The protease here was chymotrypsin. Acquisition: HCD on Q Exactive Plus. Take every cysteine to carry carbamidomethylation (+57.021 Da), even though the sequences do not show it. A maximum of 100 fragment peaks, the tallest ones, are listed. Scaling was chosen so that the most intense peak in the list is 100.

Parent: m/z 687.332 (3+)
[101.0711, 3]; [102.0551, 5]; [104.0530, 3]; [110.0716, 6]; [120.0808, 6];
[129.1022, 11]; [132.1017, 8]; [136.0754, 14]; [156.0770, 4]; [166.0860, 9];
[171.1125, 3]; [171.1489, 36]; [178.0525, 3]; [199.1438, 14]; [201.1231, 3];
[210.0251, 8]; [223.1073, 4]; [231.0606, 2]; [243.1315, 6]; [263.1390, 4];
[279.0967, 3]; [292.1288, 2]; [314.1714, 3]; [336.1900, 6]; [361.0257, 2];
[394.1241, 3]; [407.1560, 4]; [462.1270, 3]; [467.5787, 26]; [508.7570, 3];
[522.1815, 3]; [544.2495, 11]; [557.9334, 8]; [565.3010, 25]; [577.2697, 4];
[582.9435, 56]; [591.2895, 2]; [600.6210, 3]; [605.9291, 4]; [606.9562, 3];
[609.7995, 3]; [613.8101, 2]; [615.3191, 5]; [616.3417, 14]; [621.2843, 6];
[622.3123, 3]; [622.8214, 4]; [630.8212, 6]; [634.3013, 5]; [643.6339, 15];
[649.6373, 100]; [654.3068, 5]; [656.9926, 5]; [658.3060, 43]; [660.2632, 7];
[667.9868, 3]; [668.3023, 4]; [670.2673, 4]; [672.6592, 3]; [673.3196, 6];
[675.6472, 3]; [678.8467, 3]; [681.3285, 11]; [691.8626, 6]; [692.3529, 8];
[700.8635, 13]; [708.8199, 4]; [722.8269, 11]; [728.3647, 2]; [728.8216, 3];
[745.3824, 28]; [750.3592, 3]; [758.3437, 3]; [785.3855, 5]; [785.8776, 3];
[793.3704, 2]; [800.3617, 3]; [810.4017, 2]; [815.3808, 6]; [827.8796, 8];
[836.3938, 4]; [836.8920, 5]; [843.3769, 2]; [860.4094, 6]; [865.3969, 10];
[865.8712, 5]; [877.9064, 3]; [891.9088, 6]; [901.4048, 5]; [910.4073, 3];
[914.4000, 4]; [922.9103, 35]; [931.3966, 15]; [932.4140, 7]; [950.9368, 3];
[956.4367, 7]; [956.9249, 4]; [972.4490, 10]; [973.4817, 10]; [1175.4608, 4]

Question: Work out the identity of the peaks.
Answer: y14^3+ = 582.9435; b11^2+ = 658.3060; a2 = 171.1489; y15-17^2+ = 922.9103; y6 = 745.3824; y9^2+ = 565.3010; b8 = 931.3966; b2 = 199.1438; y5 = 616.3417; y11^2+ = 700.8635; b9^2+ = 544.2495; b12^2+ = 722.8269; p-18^3+ = 681.3285; y14-17^2+ = 865.3969; y16-17^2+ = 972.4490; b14-17^2+ = 827.8796; y1 = 132.1017; y11-17^2+ = 692.3529; b16-17^2+ = 956.4367; b6 = 660.2632; b15-17^2+ = 891.9088; y15^3+ = 621.2843; y11-18^2+ = 691.8626; y2-18 = 243.1315; y7 = 860.4094; y13-17^2+ = 785.3855; y16^3+ = 654.3068; b14^2+ iso1 = 836.8920; imm(E) = 102.0551; b14^2+ = 836.3938; imm(Q) = 101.0711; b3 = 314.1714; internal-DCAD = 462.1270; b13^2+ = 758.3437; y7-17 = 843.3769; y10-18^2+ = 613.8101

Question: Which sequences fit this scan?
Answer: VVDCADRDRIDEARQEL - 0.99